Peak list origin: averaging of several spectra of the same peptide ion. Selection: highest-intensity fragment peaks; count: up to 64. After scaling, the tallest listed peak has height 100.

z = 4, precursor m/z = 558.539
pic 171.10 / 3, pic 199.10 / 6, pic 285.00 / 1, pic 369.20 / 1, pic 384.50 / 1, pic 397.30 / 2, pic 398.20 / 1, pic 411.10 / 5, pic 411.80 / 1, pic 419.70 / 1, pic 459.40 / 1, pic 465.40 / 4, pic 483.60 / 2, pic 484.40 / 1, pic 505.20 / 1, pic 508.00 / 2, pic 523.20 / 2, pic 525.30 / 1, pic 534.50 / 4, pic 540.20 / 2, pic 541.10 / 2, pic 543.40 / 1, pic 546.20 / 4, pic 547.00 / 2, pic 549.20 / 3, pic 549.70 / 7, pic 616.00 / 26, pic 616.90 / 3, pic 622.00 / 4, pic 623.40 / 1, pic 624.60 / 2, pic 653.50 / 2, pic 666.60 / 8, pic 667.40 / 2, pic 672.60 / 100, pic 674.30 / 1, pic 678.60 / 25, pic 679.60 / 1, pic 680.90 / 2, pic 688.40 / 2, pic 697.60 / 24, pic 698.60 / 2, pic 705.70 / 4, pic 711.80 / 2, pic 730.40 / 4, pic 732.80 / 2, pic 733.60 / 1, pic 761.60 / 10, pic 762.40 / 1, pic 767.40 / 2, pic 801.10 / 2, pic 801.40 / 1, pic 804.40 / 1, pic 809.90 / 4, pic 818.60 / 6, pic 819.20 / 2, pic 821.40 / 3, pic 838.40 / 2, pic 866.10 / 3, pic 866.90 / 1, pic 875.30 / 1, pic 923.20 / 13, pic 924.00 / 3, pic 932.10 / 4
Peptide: VVGINLNGAYYTAQAAGHHFK - 0.99
Modified residues: none
Chemical formula: C102H151N29O28
Explained intensity: 65%
Cleavages seen: 7 of 20
Protein: Sorbose reductase sou1 (sou1, Q9Y6Z9)
Position in protein: 116-136
Labelled peaks:
pic 171.10 / 3 = a2, pic 199.10 / 6 = b2, pic 285.00 / 1 = unassigned, pic 369.20 / 1 = unassigned, pic 384.50 / 1 = unassigned, pic 397.30 / 2 = unassigned, pic 398.20 / 1 = unassigned, pic 411.10 / 5 = unassigned, pic 411.80 / 1 = unassigned, pic 419.70 / 1 = unassigned, pic 459.40 / 1 = unassigned, pic 465.40 / 4 = unassigned, pic 483.60 / 2 = unassigned, pic 484.40 / 1 = unassigned, pic 505.20 / 1 = unassigned, pic 508.00 / 2 = unassigned, pic 523.20 / 2 = unassigned, pic 525.30 / 1 = unassigned, pic 534.50 / 4 = y10++, pic 540.20 / 2 = unassigned, pic 541.10 / 2 = unassigned, pic 543.40 / 1 = unassigned, pic 546.20 / 4 = unassigned, pic 547.00 / 2 = unassigned, pic 549.20 / 3 = unassigned, pic 549.70 / 7 = unassigned, pic 616.00 / 26 = y11++, pic 616.90 / 3 = unassigned, pic 622.00 / 4 = unassigned, pic 623.40 / 1 = unassigned, pic 624.60 / 2 = unassigned, pic 653.50 / 2 = unassigned, pic 666.60 / 8 = unassigned, pic 667.40 / 2 = unassigned, pic 672.60 / 100 = y19-H2O+++, pic 674.30 / 1 = unassigned, pic 678.60 / 25 = y19+++, pic 679.60 / 1 = unassigned, pic 680.90 / 2 = unassigned, pic 688.40 / 2 = unassigned, pic 697.60 / 24 = y12++, pic 698.60 / 2 = unassigned, pic 705.70 / 4 = unassigned, pic 711.80 / 2 = unassigned, pic 730.40 / 4 = unassigned, pic 732.80 / 2 = unassigned, pic 733.60 / 1 = unassigned, pic 761.60 / 10 = y14++, pic 762.40 / 1 = unassigned, pic 767.40 / 2 = unassigned, pic 801.10 / 2 = unassigned, pic 801.40 / 1 = unassigned, pic 804.40 / 1 = unassigned, pic 809.90 / 4 = unassigned, pic 818.60 / 6 = y15++, pic 819.20 / 2 = unassigned, pic 821.40 / 3 = b9-NH3, pic 838.40 / 2 = unassigned, pic 866.10 / 3 = unassigned, pic 866.90 / 1 = unassigned, pic 875.30 / 1 = unassigned, pic 923.20 / 13 = y17-H2O++, pic 924.00 / 3 = unassigned, pic 932.10 / 4 = y17++

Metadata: Taxon: Schizosaccharomyces pombe. Fragmentation mode: CID. Fragment m/z values are accurate only to about 0.5.